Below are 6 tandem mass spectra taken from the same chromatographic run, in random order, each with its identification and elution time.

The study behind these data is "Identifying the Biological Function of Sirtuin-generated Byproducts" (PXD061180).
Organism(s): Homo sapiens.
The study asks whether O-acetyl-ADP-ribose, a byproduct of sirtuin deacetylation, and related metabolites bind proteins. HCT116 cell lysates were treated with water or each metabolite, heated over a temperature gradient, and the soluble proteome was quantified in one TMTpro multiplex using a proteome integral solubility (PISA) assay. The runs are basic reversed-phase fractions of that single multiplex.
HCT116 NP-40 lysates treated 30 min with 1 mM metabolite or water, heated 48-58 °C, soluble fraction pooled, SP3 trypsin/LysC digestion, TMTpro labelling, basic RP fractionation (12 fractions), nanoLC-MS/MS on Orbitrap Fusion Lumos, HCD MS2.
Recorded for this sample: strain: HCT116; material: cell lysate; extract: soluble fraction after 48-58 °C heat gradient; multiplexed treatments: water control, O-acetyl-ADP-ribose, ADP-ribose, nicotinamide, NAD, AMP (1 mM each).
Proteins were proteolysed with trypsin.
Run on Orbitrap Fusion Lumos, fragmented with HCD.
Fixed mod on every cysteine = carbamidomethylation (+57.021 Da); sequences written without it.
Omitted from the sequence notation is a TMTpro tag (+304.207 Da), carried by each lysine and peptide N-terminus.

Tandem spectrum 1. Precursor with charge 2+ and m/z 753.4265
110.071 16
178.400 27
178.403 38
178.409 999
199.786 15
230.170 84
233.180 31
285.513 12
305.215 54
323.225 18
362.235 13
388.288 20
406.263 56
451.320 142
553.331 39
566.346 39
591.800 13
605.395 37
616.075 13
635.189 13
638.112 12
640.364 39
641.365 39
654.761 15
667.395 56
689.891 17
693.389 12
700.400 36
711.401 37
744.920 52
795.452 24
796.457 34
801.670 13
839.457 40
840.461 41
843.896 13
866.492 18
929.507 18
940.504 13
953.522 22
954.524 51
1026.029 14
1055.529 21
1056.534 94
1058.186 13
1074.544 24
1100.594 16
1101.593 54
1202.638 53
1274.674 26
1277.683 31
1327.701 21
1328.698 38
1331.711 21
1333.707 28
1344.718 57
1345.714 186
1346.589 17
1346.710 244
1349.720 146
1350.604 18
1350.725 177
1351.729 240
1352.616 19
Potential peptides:
- TFSAQTDK 0.99
Identified fragments:
* 451.320 = y(1)
* 566.346 = y(2)
* 667.395 = y(3)
* 795.452 = y(4)
* 866.492 = y(5)
* 953.522 = y(6)
* 1100.594 = y(7)
* 406.263 = b(1)
* 553.331 = b(2)
* 640.364 = b(3)
* 711.401 = b(4)
* 839.457 = b(5)
* 940.504 = b(6)
* 1055.529 = b(7)
* 693.389 = b(4)-H2O
* 744.920 = precursor-NH3^2
* 305.215 = intact tag
* 840.461 = b(5) M+1
Elution time: 14.4 minutes

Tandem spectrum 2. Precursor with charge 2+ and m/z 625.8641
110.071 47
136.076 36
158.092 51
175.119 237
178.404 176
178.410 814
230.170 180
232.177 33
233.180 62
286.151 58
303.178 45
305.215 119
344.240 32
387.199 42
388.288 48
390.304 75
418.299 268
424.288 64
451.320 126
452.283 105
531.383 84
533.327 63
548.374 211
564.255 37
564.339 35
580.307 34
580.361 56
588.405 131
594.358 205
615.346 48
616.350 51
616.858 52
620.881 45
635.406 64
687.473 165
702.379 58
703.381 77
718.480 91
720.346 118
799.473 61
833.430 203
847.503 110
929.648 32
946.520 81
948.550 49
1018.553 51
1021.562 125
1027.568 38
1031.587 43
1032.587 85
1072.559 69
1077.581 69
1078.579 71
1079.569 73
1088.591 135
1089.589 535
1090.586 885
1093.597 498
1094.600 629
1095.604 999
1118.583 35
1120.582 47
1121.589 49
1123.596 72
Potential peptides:
- LIGVCTQR 0.99
Identified fragments:
* 175.119 = y(1)
* 303.178 = y(2)
* 564.255 = y(4)
* 720.346 = y(6)
* 833.430 = y(7)
* 418.299 = b(1)
* 531.383 = b(2)
* 588.405 = b(3)
* 687.473 = b(4)
* 847.503 = b(5)
* 948.550 = b(6)
* 158.092 = y(1)-NH3
* 286.151 = y(2)-NH3
* 387.199 = y(3)-NH3
* 390.304 = a(1)
* 616.858 = precursor-H2O^2
* 305.215 = intact tag
Elution time: 22.7 minutes

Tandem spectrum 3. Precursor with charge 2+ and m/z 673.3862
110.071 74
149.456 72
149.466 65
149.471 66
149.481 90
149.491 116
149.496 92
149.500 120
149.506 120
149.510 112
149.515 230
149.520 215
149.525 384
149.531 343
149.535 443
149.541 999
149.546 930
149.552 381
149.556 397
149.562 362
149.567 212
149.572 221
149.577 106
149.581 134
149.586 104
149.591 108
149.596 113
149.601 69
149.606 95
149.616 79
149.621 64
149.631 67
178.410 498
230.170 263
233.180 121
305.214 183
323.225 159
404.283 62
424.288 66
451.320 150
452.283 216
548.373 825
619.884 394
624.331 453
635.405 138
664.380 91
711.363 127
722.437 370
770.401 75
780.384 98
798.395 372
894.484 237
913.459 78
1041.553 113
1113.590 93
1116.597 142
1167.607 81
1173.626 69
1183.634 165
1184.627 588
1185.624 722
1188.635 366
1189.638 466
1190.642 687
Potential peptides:
- FGDSSPK 0.99
Identified fragments:
* 451.320 = y(1)
* 548.373 = y(2)
* 635.405 = y(3)
* 722.437 = y(4)
* 894.484 = y(6)
* 452.283 = b(1)
* 624.331 = b(3)
* 711.363 = b(4)
* 798.395 = b(5)
* 780.384 = b(5)-H2O
* 424.288 = a(1)
* 770.401 = a(5)
* 664.380 = precursor-H2O^2
* 305.214 = intact tag
Elution time: 15.4 minutes

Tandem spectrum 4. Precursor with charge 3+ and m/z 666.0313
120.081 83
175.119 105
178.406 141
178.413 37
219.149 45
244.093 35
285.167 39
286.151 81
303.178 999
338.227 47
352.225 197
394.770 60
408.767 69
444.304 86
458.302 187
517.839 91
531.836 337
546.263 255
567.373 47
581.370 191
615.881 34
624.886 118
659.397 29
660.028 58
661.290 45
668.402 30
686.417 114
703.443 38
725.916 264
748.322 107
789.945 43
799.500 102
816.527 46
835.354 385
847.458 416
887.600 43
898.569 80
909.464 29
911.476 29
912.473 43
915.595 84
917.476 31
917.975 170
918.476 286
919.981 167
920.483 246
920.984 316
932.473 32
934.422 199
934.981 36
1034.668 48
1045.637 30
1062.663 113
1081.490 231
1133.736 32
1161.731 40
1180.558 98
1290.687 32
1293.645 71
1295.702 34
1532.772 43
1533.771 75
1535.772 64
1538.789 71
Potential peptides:
- RLEIVFVSSDQDQR 0.99
Identified fragments:
* 175.119 = y(1)
* 303.178 = y(2)
* 546.263 = y(4)
* 661.290 = y(5)
* 748.322 = y(6)
* 835.354 = y(7)
* 934.422 = y(8)
* 1081.490 = y(9)
* 1180.558 = y(10)
* 1293.645 = y(11)
* 1535.772 = y(13)
* 703.443 = b(3)
* 352.225 = b(3)^2
* 816.527 = b(4)
* 408.767 = b(4)^2
* 915.595 = b(5)
* 458.302 = b(5)^2
* 1062.663 = b(6)
* 531.836 = b(6)^2
* 1161.731 = b(7)
* 581.370 = b(7)^2
* 624.886 = b(8)^2
* 668.402 = b(9)^2
* 725.916 = b(10)^2
* 789.945 = b(11)^2
* 847.458 = b(12)^2
* 285.167 = y(2)-H2O
* 286.151 = y(2)-NH3
* 686.417 = b(3)-NH3
* 799.500 = b(4)-NH3
* 898.569 = b(5)-NH3
* 1045.637 = b(6)-NH3
* 615.881 = b(8)-H2O^2
* 659.397 = b(9)-H2O^2
* 887.600 = a(5)
* 1034.668 = a(6)
* 1133.736 = a(7)
* 660.028 = precursor-H2O^3
* 244.093 = internal DQ
* 120.081 = immonium F
Elution time: 47.0 minutes

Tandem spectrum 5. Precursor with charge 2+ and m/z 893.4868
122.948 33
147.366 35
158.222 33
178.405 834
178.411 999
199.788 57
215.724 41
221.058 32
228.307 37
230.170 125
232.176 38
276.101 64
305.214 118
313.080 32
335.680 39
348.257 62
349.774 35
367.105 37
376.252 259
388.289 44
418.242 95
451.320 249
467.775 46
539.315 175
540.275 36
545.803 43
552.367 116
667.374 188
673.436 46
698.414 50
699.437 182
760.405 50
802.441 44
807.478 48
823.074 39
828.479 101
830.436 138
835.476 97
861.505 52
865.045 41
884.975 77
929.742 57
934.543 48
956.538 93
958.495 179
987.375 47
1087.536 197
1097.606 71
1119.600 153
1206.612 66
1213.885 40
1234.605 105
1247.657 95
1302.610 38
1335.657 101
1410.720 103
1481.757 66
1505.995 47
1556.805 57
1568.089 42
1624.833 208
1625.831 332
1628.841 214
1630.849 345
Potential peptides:
- AYQYQEFTK 0.99
Identified fragments:
* 451.320 = y(1)
* 552.367 = y(2)
* 699.437 = y(3)
* 828.479 = y(4)
* 956.538 = y(5)
* 1119.600 = y(6)
* 1247.657 = y(7)
* 1410.720 = y(8)
* 376.252 = b(1)
* 539.315 = b(2)
* 667.374 = b(3)
* 830.436 = b(4)
* 958.495 = b(5)
* 1087.536 = b(6)
* 1234.605 = b(7)
* 1335.657 = b(8)
* 348.257 = a(1)
* 802.441 = a(4)
* 1206.612 = a(7)
* 884.975 = precursor-NH3^2
* 305.214 = intact tag
Elution time: 27.7 minutes

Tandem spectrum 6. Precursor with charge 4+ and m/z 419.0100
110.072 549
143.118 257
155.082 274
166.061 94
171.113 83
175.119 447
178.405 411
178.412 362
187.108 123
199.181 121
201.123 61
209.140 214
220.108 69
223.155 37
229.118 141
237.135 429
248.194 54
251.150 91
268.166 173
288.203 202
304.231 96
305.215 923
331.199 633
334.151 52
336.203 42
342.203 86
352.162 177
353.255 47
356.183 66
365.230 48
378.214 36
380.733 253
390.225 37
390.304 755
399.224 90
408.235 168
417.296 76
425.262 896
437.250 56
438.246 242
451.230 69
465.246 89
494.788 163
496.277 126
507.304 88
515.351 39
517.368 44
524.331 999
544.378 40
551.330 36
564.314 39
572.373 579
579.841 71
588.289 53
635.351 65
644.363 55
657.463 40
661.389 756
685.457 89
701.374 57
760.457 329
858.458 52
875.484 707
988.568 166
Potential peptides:
- LPGLIDVHVHLR 0.99
Identified fragments:
* 175.119 = y(1)
* 288.203 = y(2)
* 425.262 = y(3)
* 524.331 = y(4)
* 661.389 = y(5)
* 331.199 = y(5)^2
* 760.457 = y(6)
* 380.733 = y(6)^2
* 875.484 = y(7)
* 438.246 = y(7)^2
* 988.568 = y(8)
* 494.788 = y(8)^2
* 551.330 = y(9)^2
* 579.841 = y(10)^2
* 515.351 = b(2)
* 572.373 = b(3)
* 685.457 = b(4)
* 408.235 = y(3)-NH3
* 507.304 = y(4)-NH3
* 644.363 = y(5)-NH3
* 858.458 = y(7)-NH3
* 390.304 = a(1)
* 544.378 = a(3)
* 657.463 = a(4)
* 143.118 = internal GL-CO
* 155.082 = internal PG
* 171.113 = internal GL
* 201.123 = internal ID-CO
* 209.140 = internal VH-CO
* 223.155 = internal HL-CO
* 229.118 = internal ID
* 237.135 = internal VH
* 251.150 = internal HL
* 268.166 = internal PGL
* 336.203 = internal VHV
* 342.203 = internal LID
* 352.162 = internal DVH
* 399.224 = internal GLID
* 451.230 = internal DVHV
* 465.246 = internal IDVH
* 496.277 = internal PGLID
* 110.072 = immonium H
* 305.215 = intact tag
Elution time: 64.5 minutes